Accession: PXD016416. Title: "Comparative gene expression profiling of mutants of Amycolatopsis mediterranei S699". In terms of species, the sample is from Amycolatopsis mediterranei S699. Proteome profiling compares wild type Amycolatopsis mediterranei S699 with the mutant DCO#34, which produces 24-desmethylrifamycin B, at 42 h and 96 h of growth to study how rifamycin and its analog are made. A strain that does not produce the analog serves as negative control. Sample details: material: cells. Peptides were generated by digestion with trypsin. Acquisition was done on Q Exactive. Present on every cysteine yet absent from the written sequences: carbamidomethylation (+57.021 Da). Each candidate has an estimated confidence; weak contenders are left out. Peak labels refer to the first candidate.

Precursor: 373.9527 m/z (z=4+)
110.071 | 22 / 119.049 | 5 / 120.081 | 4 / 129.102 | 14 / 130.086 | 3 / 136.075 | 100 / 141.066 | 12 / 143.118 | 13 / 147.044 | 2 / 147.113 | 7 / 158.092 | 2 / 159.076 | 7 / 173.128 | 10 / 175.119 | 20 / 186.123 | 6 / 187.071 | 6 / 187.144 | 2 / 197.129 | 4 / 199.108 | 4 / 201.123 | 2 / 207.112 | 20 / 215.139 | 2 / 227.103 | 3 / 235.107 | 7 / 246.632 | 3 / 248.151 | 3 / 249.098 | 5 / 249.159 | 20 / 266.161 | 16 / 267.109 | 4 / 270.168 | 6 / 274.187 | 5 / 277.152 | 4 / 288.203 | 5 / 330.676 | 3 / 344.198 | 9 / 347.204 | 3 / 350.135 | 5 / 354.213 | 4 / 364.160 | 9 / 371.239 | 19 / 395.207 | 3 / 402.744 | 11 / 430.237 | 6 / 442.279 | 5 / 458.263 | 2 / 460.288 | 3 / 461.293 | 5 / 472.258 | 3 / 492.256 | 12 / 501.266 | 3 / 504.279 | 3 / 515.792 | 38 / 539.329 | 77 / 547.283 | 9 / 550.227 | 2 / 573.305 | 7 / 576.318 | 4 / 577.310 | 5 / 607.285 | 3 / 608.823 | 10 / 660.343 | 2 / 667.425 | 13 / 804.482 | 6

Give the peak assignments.
* 136.075 = immonium Y
* 539.329 = y5
* 515.792 = y9++
* 110.071 = immonium H
* 207.112 = int YA-CO
* 249.159 = a2
* 175.119 = y1
* 371.239 = y3
* 266.161 = int HK
* 667.425 = y6
* 492.256 = int PEHK
* 402.744 = y7++
* 608.823 = y11++
* 344.198 = y9+++
* 364.160 = int PEH
* 235.107 = int YA
* 573.305 = y10++
* 159.076 = int AD-CO
* 804.482 = y7
* 187.071 = int AD
* 270.168 = y5++
* 186.123 = y3++
* 442.279 = y4
* 350.135 = int YAD
* 274.187 = y2
* 249.098 = int EH-H2O
* 354.213 = y3-NH3
* 277.152 = b2
* 197.129 = int PV
* 267.109 = int EH
* 199.108 = int PE-CO
* 227.103 = int PE
* 660.343 = int PEHKPA
* 458.263 = y8-H2O++
* 158.092 = y1-NH3

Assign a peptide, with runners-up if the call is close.
#1 LYADPEHKPAPVR - 99%

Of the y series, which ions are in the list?
y1, y2, y3, y4, y5, y6, y7, y9, y10 and y11.

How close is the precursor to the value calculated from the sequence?
Compared with the calculated m/z (373.9531), the error amounts to -1.1 ppm.

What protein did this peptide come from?
Coenzyme F420-dependent N5,N10-methenyltetrahydromethanopterin reductase (RAM_47445, A0A9R0UFI4), residues 122 to 134.

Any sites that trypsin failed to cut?
No missed cleavages.